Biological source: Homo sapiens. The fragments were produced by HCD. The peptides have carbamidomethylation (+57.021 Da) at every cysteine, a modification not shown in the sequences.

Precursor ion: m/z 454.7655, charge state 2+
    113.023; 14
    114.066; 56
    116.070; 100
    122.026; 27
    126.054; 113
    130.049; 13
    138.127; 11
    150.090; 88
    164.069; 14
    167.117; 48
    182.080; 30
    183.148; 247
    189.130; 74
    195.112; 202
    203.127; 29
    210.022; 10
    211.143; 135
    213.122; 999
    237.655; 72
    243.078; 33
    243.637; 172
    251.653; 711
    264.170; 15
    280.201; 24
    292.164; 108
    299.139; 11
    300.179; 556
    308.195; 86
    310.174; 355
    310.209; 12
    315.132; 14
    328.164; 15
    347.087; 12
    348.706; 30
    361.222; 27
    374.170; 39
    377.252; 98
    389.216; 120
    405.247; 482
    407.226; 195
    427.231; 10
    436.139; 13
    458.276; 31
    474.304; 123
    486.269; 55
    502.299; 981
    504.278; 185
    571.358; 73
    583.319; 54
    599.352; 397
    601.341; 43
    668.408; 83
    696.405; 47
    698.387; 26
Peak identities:
* 116.070 = y(1)
* 183.148 = a(2)
* 195.112 = y(2)-18
* 211.143 = b(2)
* 213.122 = y(2)
* 280.201 = a(3)
* 292.164 = y(3)-18
* 308.195 = b(3)
* 310.174 = y(3)
* 377.252 = a(4)
* 389.216 = y(4)-18
* 405.247 = b(4)
* 407.226 = y(4)
* 474.304 = a(5)
* 486.269 = int PPPPP
* 502.299 = b(5)
* 504.278 = y(5)
* 571.358 = a(6)
* 583.319 = int PPPPPP
* 599.352 = b(6)
* 668.408 = a(7)
* 696.405 = b(7)
* 698.387 = y(7)
Proposed peptides:
1. PIPPPPPPP	fairly confident, 90%
Mods: none | Elemental formula: C46H69N9O10 | Precursor error: -0.3 ppm | Bonds covered: 7 of 8 | Observed mass: 907.516 Da | Order taken from the database: P1-I2